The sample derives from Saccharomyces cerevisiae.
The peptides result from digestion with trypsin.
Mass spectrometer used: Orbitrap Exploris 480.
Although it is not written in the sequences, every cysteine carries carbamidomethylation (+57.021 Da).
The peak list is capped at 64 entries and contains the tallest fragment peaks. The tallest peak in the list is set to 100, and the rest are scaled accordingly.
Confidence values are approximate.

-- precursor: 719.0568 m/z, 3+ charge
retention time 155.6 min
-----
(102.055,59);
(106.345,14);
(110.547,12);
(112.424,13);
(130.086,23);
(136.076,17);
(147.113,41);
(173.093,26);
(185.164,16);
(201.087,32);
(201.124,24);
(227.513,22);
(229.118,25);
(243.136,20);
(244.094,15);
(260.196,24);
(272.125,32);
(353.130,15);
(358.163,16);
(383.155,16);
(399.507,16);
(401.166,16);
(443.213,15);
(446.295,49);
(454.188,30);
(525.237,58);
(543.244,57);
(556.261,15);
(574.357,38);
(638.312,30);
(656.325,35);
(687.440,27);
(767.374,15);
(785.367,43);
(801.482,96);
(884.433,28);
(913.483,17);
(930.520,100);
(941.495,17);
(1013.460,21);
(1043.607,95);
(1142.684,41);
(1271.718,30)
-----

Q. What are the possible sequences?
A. EAAEAAIQ(deam)VEVLENLQSVLK (probable)

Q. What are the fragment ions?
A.
102.055: a1
130.086: y1-NH3
147.113: y1
173.093: a2
201.087: b2
201.124: Q(deam)V-CO internal
229.118: Q(deam)V internal
243.136: IQ(deam) internal
244.094: EN internal
260.196: y2
272.125: b3
358.163: Q(deam)VE internal
383.155: b4-H2O
401.166: b4
446.295: y4
454.188: b5-H2O
525.237: b6-H2O
543.244: b6
574.357: y5
638.312: b7-H2O
656.325: b7
687.440: y6
785.367: b8
801.482: y7
884.433: b9
930.520: y8
1043.607: y9
1142.684: y10
1271.718: y11

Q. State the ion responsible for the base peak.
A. m/z 930.520 = y8; the last 8 residues (ENLQSVLK), charge 1+.